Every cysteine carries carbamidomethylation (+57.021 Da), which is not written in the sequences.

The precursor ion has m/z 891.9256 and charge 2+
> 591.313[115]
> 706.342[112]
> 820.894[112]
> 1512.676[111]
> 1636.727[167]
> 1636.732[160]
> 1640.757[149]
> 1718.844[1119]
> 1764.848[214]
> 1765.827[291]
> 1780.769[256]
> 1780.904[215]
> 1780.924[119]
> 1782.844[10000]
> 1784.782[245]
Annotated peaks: 1782.84 = parent+, 1636.73 = b14+, 1640.76 = y13+, 591.31 = y5+, 820.89 = y13++, 706.34 = y6+, 1512.68 = y12+
Potential peptides:
* AAKDETM(+15.99)KWDMELAK - 0.90
Modifications: oxidation on M7
Elemental formula: C76H123N19O26S2
Monoisotopic mass: 1781.8328 Da
Intensity explained: 80%
Neutral mass: 1781.837 Da

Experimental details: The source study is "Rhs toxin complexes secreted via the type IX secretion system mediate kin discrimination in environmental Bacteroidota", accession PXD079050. Sampled organism(s): Chryseobacterium nematophagum. The sample: material: culture supernatant (secreted proteins); time: overnight culture; extract: TCA precipitation. The protease used was trypsin. Instrument for these spectra: timsTOF HT.